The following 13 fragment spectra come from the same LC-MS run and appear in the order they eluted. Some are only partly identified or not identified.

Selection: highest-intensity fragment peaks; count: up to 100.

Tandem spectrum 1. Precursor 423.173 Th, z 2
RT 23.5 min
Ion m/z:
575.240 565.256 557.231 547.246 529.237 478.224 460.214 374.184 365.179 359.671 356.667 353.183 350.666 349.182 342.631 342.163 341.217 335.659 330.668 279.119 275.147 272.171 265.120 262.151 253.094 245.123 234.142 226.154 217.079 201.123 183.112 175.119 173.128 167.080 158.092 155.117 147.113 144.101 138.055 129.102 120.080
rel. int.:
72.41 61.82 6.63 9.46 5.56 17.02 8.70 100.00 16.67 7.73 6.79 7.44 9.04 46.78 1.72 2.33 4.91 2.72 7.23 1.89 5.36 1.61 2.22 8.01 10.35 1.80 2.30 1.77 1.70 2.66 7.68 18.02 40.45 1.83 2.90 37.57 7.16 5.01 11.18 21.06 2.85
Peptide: S[Phospho]ISESSR
Reliability: 99%
Mods: phosphorylation on S1 | Elemental formula: C29H53N10O17P | Calculated mass: 844.3328 Da | Backbone bonds with an ion: 5 of 6
Matched peaks: {"y1": 175.119, "y2": 262.151, "y3": 349.182, "y4": 478.224, "y5": 565.256, "y1-NH3": 158.092, "y2-NH3": 245.123, "y4-H2O": 460.214, "y5-H2O": 547.246, "y6-H2O++": 330.668, "b2-H3PO4": 183.112, "a2": 253.094, "precursor-H3PO4++": 374.184, "internal IS-CO": 173.128, "internal IS": 201.123}

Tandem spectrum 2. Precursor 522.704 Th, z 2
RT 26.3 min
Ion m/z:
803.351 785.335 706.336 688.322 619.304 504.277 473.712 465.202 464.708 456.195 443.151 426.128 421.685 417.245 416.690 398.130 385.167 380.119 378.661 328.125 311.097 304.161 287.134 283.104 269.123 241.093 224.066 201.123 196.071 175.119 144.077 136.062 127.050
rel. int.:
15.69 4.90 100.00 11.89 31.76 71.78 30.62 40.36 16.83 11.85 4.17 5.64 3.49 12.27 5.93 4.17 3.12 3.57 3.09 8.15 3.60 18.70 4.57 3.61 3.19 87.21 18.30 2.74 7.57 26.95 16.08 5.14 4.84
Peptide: S[Phospho]GNSDSIER
Reliability: 99%
Mods: phosphorylation on S1 | Elemental formula: C36H62N13O21P | Calculated mass: 1043.3921 Da | Backbone bonds with an ion: 6 of 8 | Protein: Aprataxin (APTX, Q7Z2E3)
Matched peaks: {"y1": 175.119, "y2": 304.161, "y3": 417.245, "y4": 504.277, "y5": 619.304, "y6": 706.336, "y2-NH3": 287.134, "y6-H2O": 688.322, "y7-NH3": 803.351, "b2-H3PO4": 127.050, "b3-H3PO4": 241.093, "b4-H3PO4": 328.125, "b5-H3PO4": 443.151, "precursor-H3PO4++": 473.712, "internal SI": 201.123}

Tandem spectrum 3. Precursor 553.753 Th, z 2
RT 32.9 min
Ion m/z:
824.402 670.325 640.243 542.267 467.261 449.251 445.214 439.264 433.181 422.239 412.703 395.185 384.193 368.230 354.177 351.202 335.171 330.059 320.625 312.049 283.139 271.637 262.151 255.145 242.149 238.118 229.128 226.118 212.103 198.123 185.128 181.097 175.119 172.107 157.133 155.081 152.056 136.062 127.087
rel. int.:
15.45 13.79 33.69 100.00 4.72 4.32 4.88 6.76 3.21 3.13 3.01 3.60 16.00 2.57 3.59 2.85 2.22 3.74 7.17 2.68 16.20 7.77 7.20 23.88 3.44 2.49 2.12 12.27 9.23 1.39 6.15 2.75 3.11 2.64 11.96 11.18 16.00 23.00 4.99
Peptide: ALGPGAPGGS[Phospho]SR
Reliability: 90%
Also possible: ALGPGAPGGSS[Phospho]R, probability 10%
Same sequence; the site is what is uncertain.
Mods: phosphorylation on S10 | Elemental formula: C42H72N15O18P | Calculated mass: 1105.4917 Da | Backbone bonds with an ion: 5 of 11 | Protein: Immunoglobulin lambda-like polypeptide 1 (IGLL1, P15814)
Matched peaks for the leading candidate: {"y1": 175.119, "y2": 262.151, "y6": 640.243, "y6++": 320.625, "y9++": 433.181, "b2": 185.128, "b3": 242.149, "b6": 467.261, "y5-H3PO4": 445.214, "y6-H3PO4": 542.267, "y6-H3PO4++": 271.637, "y8-H3PO4": 670.325, "y9-H3PO4++": 384.193, "y10-H3PO4": 824.402, "y10-H3PO4++": 412.703, "b6-H2O": 449.251, "a2": 157.133, "a6": 439.264, "internal GP-CO": 127.087, "internal GP": 155.081, "internal GPG": 212.103, "internal PGA": 226.118, "internal GPGA": 283.139}

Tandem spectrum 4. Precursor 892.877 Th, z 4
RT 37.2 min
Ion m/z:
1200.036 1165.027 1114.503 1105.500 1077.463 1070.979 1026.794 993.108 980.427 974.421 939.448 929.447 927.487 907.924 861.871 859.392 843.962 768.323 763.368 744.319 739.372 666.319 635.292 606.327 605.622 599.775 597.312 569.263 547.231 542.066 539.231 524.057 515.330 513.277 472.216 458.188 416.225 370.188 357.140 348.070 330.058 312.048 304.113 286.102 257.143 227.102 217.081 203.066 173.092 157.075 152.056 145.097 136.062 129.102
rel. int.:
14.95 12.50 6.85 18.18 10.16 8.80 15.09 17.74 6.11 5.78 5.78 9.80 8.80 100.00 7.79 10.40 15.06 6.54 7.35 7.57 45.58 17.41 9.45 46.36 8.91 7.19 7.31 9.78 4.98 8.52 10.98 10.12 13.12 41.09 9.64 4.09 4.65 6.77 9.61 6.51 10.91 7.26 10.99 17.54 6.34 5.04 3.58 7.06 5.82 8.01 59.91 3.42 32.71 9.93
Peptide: SDTATGGESAGHATSS[Phospho]QEPSGC[Carbamidomethyl]SDQRPAEDLNIR
Reliability: 65%
Also possible: SDTATGGESAGHATS[Phospho]SQEPSGC[Carbamidomethyl]SDQRPAEDLNIR, probability 25%
Same sequence; the site is what is uncertain.
Protein: UBX domain-containing protein 4 (UBXN4, Q92575)
Matched peaks for the leading candidate: {"y4": 515.330, "y8": 927.487, "y10++": 606.327, "y15++": 859.392, "y16++": 907.924, "y16+++": 605.622, "b2": 203.066, "b3": 304.113, "y19-H3PO4++": 1070.979, "y20-H3PO4++": 1114.503, "y21-H3PO4++": 1165.027, "b3-H2O": 286.102, "b4-H2O": 357.140, "b5-H2O": 458.188}

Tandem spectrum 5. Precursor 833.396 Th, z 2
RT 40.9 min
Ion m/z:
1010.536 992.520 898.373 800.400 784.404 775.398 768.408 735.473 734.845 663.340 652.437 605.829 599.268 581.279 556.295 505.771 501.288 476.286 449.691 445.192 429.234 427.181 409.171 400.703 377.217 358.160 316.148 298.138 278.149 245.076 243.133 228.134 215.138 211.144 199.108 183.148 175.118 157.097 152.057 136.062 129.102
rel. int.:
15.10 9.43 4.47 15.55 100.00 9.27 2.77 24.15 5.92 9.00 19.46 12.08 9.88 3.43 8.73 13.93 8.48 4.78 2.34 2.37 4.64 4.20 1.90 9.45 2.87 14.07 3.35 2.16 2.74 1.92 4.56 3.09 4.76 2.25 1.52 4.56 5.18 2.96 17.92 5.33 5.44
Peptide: IEDVTPIPSDS[Phospho]TRR
Reliability: 65%
Also possible: IEDVTPIPSDST[Phospho]RR, probability 30%
Same sequence; the site is what is uncertain.
Protein: Small ribosomal subunit protein uS11 (RPS14, P62263)
Matched peaks for the leading candidate: {"y1": 175.118, "y4": 599.268, "y7": 898.373, "y7++": 449.691, "b2": 243.133, "b3": 358.160, "b7": 768.408, "y4-H3PO4": 501.288, "y7-H3PO4": 800.400, "y7-H3PO4++": 400.703, "y9-H3PO4": 1010.536, "y9-H3PO4++": 505.771, "y10-H3PO4++": 556.295, "y11-H3PO4++": 605.829, "y12-H3PO4++": 663.340, "a2": 215.138, "precursor-H3PO4++": 784.404, "internal PI-CO": 183.148, "internal TP": 199.108, "internal PI": 211.144, "internal ED": 245.076, "internal DVT-H2O": 298.138, "internal DVT": 316.148, "internal EDVT": 445.192}

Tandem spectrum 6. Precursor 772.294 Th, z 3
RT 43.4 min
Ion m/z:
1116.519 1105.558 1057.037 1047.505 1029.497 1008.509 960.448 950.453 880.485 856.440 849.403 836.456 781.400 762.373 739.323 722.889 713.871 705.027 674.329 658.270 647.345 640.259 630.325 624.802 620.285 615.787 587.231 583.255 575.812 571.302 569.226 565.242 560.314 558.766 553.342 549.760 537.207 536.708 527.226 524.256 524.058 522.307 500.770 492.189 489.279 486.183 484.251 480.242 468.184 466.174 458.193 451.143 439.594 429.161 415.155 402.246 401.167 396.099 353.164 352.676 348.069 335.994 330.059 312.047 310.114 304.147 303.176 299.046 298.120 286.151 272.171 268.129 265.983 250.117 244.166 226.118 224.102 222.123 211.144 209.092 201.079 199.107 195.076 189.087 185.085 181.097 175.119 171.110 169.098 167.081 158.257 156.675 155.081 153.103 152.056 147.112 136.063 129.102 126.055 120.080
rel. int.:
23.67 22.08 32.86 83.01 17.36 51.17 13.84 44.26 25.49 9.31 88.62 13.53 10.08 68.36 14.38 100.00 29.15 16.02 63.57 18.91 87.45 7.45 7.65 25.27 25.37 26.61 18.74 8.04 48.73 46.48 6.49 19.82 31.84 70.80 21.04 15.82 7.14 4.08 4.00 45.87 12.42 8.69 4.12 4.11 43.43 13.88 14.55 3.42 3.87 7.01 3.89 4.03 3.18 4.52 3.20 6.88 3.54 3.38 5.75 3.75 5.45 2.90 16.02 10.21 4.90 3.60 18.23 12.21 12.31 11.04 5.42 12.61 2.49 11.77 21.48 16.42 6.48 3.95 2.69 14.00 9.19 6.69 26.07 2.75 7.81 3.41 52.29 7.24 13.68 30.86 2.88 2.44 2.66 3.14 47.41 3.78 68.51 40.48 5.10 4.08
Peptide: MS[Phospho]PMGTASGSNS[Phospho]PTSDSASVQR
Reliability: 98%
Mods: phosphorylation on S2 and phosphorylation on S12 | Elemental formula: C83H141N27O42P2S2 | Calculated mass: 2313.8644 Da | Backbone bonds with an ion: 12 of 21 | Protein: AN1-type zinc finger protein 5 (ZFAND5, O76080)
Matched peaks: {"y1": 175.119, "y2": 303.176, "y3": 402.246, "y4": 489.279, "y5": 560.314, "y6": 647.345, "y7": 762.373, "y8": 849.403, "y9": 950.453, "y10": 1047.505, "y10++": 524.256, "b2": 299.046, "b3": 396.099, "y2-NH3": 286.151, "y6-NH3": 630.325, "y10-H2O": 1029.497, "y11-H3PO4": 1116.519, "y11-H3PO4++": 558.766, "y12-H3PO4++": 615.787, "b3-H3PO4": 298.120, "b4-H3PO4": 429.161, "b5-H3PO4": 486.183, "b6-H3PO4": 587.231, "b7-H3PO4": 658.270, "internal PT-H2O": 181.097, "internal TS": 189.087, "internal PT": 199.107, "internal PTSD": 401.167}

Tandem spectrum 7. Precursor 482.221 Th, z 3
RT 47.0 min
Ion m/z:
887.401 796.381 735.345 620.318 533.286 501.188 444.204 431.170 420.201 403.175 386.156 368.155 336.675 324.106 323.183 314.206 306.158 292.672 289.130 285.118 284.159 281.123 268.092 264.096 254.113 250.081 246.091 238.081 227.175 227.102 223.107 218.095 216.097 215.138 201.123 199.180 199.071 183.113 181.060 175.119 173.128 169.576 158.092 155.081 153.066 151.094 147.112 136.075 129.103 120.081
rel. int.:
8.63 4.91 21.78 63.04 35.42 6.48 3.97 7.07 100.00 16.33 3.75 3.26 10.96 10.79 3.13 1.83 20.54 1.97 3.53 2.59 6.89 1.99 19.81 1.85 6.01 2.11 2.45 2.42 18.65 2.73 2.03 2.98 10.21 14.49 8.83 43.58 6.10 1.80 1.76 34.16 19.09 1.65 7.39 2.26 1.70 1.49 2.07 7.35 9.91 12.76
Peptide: ILSQS[Phospho]TDSLNMR
Reliability: 85%
Also possible: ILS[Phospho]QSTDSLNMR, probability 10%; ILSQST[Phospho]DSLNMR, probability 5%
Same sequence; the site is what is uncertain.
Mods: phosphorylation on S5 | Elemental formula: C55H98N17O24PS | Calculated mass: 1443.6429 Da | Backbone bonds with an ion: 8 of 11 | Protein: Rho guanine nucleotide exchange factor 2 (ARHGEF2, Q92974)
Matched peaks for the leading candidate: {"y1": 175.119, "y2": 306.158, "y3": 420.201, "y4": 533.286, "y5": 620.318, "y6": 735.345, "b2": 227.175, "b3": 314.206, "y1-NH3": 158.092, "y2-NH3": 289.130, "y3-NH3": 403.175, "a2": 199.180, "internal LS-CO": 173.128, "internal LS-H2O": 183.113, "internal LS": 201.123, "internal SQ": 216.097, "internal NM-CO": 218.095, "internal NM": 246.091}

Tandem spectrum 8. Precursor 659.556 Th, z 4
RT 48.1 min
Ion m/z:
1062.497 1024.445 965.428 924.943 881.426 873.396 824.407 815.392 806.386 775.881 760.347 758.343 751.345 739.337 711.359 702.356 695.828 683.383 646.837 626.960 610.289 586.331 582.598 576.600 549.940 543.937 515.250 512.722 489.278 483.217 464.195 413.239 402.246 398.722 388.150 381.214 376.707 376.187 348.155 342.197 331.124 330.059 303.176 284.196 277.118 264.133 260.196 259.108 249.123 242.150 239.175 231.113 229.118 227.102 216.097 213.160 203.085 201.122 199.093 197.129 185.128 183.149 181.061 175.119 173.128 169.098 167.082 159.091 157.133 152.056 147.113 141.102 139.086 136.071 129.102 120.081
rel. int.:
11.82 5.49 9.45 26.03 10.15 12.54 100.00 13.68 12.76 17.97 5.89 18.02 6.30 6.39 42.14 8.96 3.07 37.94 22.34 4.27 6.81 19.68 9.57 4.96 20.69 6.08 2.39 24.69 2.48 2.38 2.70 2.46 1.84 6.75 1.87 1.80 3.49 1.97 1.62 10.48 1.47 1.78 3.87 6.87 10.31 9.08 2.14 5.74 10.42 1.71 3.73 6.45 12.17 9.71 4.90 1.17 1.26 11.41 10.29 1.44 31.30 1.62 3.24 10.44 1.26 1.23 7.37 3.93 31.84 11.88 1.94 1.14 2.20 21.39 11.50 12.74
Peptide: ALVEFESNPEETREPGS[Phospho]PPSVQR
Reliability: 95%
Mods: phosphorylation on S17 | Elemental formula: C109H172N31O43P | Calculated mass: 2634.1963 Da | Backbone bonds with an ion: 12 of 22 | Protein: Coiled-coil domain-containing protein 86 (CCDC86, Q9H6F5)
Matched peaks: {"y1": 175.119, "y2": 303.176, "y3": 402.246, "y4": 489.278, "y5": 586.331, "y6": 683.383, "y6++": 342.197, "y12++": 695.828, "y13++": 760.347, "y15++": 873.396, "y15+++": 582.598, "b2": 185.128, "b3": 284.196, "b4": 413.239, "y7-H3PO4++": 376.707, "y12-H3PO4++": 646.837, "y13-H3PO4++": 711.359, "y13-H2O++": 751.345, "y14-H3PO4++": 775.881, "y15-H3PO4++": 824.407, "y16-H3PO4++": 881.426, "y17-H3PO4++": 924.943, "y17-NH3++": 965.428, "a2": 157.133, "internal VE-CO": 201.122, "internal LV": 213.160, "internal PE": 227.102, "internal VE": 229.118, "internal EF-CO": 249.123, "internal EF-H2O": 259.108, "internal EF": 277.118, "internal ESN": 331.124, "internal VEF": 376.187, "internal PPSV": 381.214, "imm. F": 120.081}

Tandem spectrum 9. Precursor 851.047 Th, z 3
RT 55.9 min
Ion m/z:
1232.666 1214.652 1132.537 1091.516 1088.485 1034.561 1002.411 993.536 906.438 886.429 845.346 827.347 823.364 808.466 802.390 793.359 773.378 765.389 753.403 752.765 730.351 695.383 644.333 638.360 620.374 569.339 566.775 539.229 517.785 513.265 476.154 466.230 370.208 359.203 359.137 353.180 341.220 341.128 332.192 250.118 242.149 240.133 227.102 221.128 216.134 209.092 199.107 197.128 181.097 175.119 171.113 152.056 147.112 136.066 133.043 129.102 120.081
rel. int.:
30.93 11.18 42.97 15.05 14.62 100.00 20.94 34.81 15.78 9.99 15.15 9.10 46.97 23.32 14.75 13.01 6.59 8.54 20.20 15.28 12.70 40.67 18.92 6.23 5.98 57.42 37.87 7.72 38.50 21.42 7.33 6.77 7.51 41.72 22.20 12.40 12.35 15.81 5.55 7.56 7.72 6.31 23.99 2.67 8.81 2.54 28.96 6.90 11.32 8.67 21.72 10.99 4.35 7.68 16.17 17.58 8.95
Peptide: QLQQS[Phospho]PTPTC[Carbamidomethyl]PTPELGS[Phospho]PLPSR
Reliability: 80%
Also possible: QLQQSPT[Phospho]PTC[Carbamidomethyl]PTPELGS[Phospho]PLPSR, probability 15%
Same sequence; the site is what is uncertain.
Protein: Codanin-1 (CDAN1, Q8IWY9)
Matched peaks for the leading candidate: {"y1": 175.119, "y3": 359.203, "y5": 569.339, "y7": 793.359, "y8": 906.438, "y10": 1132.537, "y10++": 566.775, "b2": 242.149, "b3": 370.208, "y6-H3PO4": 638.360, "y7-H3PO4": 695.383, "y8-H3PO4": 808.466, "y10-H3PO4": 1034.561, "y10-H3PO4++": 517.785, "y12-H3PO4": 1232.666, "b3-NH3": 353.180, "b7-H3PO4": 765.389, "b7-H2O": 845.346, "internal LG": 171.113, "internal PT-H2O": 181.097, "internal PT": 199.107, "internal PE-H2O": 209.092, "internal PE": 227.102, "internal PTC[Carbamidomethyl]-H2O": 341.128, "internal PTC[Carbamidomethyl]": 359.137, "imm. C(cam)": 133.043}

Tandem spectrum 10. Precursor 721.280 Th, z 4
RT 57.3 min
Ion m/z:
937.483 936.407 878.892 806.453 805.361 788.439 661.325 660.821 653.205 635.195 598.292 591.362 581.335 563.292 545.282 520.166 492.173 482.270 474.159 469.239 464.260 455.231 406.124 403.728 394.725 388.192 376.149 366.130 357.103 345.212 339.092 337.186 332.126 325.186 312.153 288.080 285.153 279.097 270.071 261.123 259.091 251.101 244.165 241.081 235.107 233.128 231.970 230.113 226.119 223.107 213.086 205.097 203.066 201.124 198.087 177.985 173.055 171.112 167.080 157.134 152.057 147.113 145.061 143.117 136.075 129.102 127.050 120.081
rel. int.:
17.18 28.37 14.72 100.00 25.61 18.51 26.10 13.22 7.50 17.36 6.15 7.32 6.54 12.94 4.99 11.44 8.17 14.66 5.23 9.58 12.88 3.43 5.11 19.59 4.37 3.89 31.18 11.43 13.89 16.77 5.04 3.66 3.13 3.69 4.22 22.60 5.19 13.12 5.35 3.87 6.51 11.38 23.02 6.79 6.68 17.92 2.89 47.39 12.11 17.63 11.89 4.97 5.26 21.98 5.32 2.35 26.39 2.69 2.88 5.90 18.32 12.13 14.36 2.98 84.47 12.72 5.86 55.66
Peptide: DGDSYDPYDFS[Phospho]DTEEEMPQVHTPK
Reliability: 75%
Also possible: DGDSYDPYDFSDT[Phospho]EEEMPQVHTPK, probability 25%
Same sequence; the site is what is uncertain.
Protein: DNA replication licensing factor MCM3 (MCM3, P25205)
Matched peaks for the leading candidate: {"y1": 147.113, "y2": 244.165, "y3": 345.212, "y4": 482.270, "y5": 581.335, "y7": 806.453, "y7++": 403.728, "y8": 937.483, "y10++": 598.292, "b2": 173.055, "b3": 288.080, "b6": 653.205, "y1-H2O": 129.102, "y4-H2O": 464.260, "y4-NH3++": 233.128, "y7-H2O": 788.439, "y7-H2O++": 394.725, "y14-H3PO4++": 805.361, "y15-H3PO4++": 878.892, "y16-H3PO4++": 936.407, "b3-H2O": 270.071, "b4-H2O": 357.103, "b5-H2O": 520.166, "b6-H2O": 635.195, "a2": 145.061, "internal DS": 203.066, "internal DP": 213.086, "internal SY-CO": 223.107, "internal PQ": 226.119, "internal EE-H2O": 241.081, "internal SY": 251.101, "internal EE": 259.091, "internal PY": 261.123, "internal YD": 279.097, "internal PQV": 325.186, "internal DSY": 366.130, "internal YDP": 376.149, "internal PQVHT": 563.292, "imm. F": 120.081, "imm. Y": 136.075}

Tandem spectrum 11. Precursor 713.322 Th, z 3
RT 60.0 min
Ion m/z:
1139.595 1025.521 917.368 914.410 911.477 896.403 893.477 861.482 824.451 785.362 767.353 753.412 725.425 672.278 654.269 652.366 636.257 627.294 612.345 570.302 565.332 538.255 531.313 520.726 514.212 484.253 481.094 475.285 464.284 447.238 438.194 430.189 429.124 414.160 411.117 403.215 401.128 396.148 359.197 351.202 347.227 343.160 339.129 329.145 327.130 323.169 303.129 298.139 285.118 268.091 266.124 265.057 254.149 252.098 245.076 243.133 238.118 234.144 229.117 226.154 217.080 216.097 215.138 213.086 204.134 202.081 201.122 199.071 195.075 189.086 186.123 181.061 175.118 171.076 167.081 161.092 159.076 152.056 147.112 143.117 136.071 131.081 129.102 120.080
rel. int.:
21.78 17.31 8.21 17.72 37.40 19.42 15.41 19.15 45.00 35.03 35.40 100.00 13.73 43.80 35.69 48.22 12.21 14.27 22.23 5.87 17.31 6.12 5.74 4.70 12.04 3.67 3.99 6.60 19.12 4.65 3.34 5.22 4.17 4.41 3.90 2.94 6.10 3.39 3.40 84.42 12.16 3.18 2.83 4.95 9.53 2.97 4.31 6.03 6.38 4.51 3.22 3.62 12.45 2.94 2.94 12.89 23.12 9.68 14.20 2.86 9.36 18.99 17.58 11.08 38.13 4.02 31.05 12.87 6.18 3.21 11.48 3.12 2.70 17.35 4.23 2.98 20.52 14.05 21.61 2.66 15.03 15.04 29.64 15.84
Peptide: GTLSDS[Phospho]EIETNSATSTIFGK
Reliability: 80%
Also possible: GTLS[Phospho]DSEIETNSATSTIFGK, probability 15%
Same sequence; the site is what is uncertain.
Protein: MAP kinase-activating death domain protein (MADD, Q8WXG6)
Matched peaks for the leading candidate: {"y1": 147.112, "y2": 204.134, "y3": 351.202, "y4": 464.284, "y5": 565.332, "y6": 652.366, "y7": 753.412, "y8": 824.451, "y9": 911.477, "y10": 1025.521, "b2": 159.076, "y1-H2O": 129.102, "y2-H2O": 186.123, "y9-H2O": 893.477, "y9-H2O++": 447.238, "b3-H2O": 254.149, "b7-H3PO4": 672.278, "b8-H3PO4": 785.362, "b9-H3PO4": 914.410, "a2": 131.081, "internal TS-CO": 161.092, "internal TS-H2O": 171.076, "internal TS": 189.086, "internal LS": 201.122, "internal NS": 202.081, "internal TL": 215.138, "internal TN": 216.097, "internal EI": 243.133, "internal TNS-H2O": 285.118, "internal TNS": 303.129, "internal TSTI": 403.215, "imm. F": 120.080}

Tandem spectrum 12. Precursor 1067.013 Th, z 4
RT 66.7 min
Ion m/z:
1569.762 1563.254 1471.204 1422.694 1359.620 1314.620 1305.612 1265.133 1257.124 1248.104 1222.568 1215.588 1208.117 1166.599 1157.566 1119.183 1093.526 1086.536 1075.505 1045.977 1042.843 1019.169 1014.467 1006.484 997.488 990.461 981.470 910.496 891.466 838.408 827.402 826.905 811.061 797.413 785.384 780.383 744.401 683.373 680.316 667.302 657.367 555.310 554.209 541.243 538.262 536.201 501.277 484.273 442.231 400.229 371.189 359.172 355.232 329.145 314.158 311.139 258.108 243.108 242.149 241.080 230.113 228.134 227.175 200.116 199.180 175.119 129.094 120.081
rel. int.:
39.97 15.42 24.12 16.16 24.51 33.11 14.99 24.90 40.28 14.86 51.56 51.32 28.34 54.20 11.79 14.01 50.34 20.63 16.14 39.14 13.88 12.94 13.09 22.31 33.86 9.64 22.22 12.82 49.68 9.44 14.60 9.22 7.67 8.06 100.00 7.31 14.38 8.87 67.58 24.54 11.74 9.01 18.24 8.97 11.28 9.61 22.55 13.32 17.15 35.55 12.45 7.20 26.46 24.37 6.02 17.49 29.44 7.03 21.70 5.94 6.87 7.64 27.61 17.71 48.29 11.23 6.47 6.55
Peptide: ILQEAQNLMALTNVDT[Phospho]PLKGGLNT[Phospho]PLHESDFSGVTPQR
Reliability: 95%
Mods: phosphorylation on T16 and phosphorylation on T24 | Elemental formula: C178H292N50O65P2S | Calculated mass: 4264.0277 Da | Backbone bonds with an ion: 20 of 37 | Protein: Cell division cycle 5-like protein (CDC5L, Q99459)
Matched peaks: {"y1": 175.119, "y3": 400.229, "y4": 501.277, "y6": 657.367, "y7": 744.401, "y8": 891.466, "y9": 1006.484, "y10": 1093.526, "y11": 1222.568, "y12": 1359.620, "y12++": 680.316, "y14": 1569.762, "y14++": 785.384, "y22++": 1215.588, "y29+++": 1075.505, "y30+++": 1119.183, "b2": 227.175, "b3": 355.232, "b4": 484.273, "b5": 555.310, "b6": 683.373, "b7": 797.413, "b8": 910.496, "y10-H2O++": 538.262, "y15-H3PO4++": 826.905, "y19-H3PO4++": 997.488, "y22-H3PO4++": 1166.599, "y24-H3PO4++": 1314.620, "b7-NH3": 780.383, "a2": 199.180, "internal NL": 228.134, "internal QE-CO": 230.113, "internal LQ": 242.149, "internal QN": 243.108, "internal QE": 258.108, "internal QEA": 329.145, "internal NLM": 359.172, "internal LQE": 371.189, "internal LQEA": 442.231, "imm. F": 120.081, "y15-H3PO4++ M+1": 827.402}

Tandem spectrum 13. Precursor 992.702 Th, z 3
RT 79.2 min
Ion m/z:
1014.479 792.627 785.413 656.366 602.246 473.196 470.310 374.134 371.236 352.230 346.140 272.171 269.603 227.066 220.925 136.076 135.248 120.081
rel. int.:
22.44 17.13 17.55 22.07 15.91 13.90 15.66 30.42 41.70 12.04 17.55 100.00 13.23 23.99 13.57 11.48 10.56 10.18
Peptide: [Acetyl]-S[Phospho]DFVESEAEESEEEY[Phospho]NDEGEVVPR
Reliability: 35%
Also possible: [Acetyl]-S[Phospho]DFVESEAEES[Phospho]EEEYNDEGEVVPR, probability 35%; [Acetyl]-S[Phospho]DFVES[Phospho]EAEESEEEYNDEGEVVPR, probability 25%
Same sequence; the site is what is uncertain.
Protein: Transcription elongation factor SPT6 (SUPT6H, Q7KZ85)
Matched peaks for the leading candidate: {"y2": 272.171, "y3": 371.236, "y4": 470.310, "y6": 656.366, "y7": 785.413, "y9": 1014.479, "b2-H3PO4": 227.066, "b3-H3PO4": 374.134, "b4-H3PO4": 473.196, "b5-H3PO4": 602.246, "imm. F": 120.081, "imm. Y": 136.076}

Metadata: Species of origin: Homo sapiens. Conditions of this sample: material: cancer cell line. The protease here was trypsin. Measured on Q Exactive Plus.